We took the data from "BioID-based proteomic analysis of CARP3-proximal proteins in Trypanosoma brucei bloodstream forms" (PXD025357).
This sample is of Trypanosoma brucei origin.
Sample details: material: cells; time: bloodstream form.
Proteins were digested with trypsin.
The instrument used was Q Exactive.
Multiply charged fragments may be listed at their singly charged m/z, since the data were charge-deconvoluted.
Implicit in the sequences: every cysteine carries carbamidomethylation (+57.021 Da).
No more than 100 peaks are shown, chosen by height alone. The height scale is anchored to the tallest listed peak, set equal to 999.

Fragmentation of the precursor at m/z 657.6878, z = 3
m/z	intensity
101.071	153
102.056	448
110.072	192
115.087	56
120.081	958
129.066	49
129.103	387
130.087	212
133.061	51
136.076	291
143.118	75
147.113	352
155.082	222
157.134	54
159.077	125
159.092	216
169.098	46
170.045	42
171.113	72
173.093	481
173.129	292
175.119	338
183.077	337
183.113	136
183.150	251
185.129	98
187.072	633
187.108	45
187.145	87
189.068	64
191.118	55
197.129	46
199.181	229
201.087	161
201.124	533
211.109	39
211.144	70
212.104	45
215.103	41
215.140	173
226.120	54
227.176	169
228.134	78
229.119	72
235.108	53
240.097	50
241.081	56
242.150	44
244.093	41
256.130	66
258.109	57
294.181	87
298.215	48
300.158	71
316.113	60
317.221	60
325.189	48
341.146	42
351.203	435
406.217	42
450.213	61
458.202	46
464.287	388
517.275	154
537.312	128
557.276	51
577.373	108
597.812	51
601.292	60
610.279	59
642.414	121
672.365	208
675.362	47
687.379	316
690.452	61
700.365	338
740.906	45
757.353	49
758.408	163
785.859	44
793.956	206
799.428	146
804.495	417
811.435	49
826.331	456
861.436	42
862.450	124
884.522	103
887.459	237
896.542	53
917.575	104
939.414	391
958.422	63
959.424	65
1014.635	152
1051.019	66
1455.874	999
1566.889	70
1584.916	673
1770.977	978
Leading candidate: EAGEEGDRLPINLLLGFK (confidence 99%)
Modified residues: none; Monoisotopic mass: 1970.0473 Da; Matched intensity: 62%; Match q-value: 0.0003; Observed mass: 1970.042 Da; Stretches of unproven order: E1-A2, G6-D7, R8-L9
What each peak is: int AG-28 101.071 | a1 102.056 | Imm-F 120.081 | int AG 129.066 | y1-18 129.103 | y1-17 130.087 | int LG-28 143.118 | y1 147.113 | int GE-28 159.077 | int LG 171.113 | a2 173.093 | b2-18 183.077 | int LP-28 183.150 | int GE 187.072 | int LL-28 199.181 | b2 201.087 | int LP 211.144 | int LL 227.176 | int IN 228.134 | b3-18 240.097 | b3 258.109 | y2 294.181 | int GEE 316.113 | int PIN 325.189 | y3 351.203 | int EGDR 458.202 | y4 464.287 | y5 577.373 | y11(2+) 642.414 | y6 690.452 | y7 804.495 | b8-18 826.331 | y8 917.575 | b9-18 939.414 | y9 1014.635 | y13 1455.874 | y14-18 1566.889 | y14 1584.916 | y16 1770.977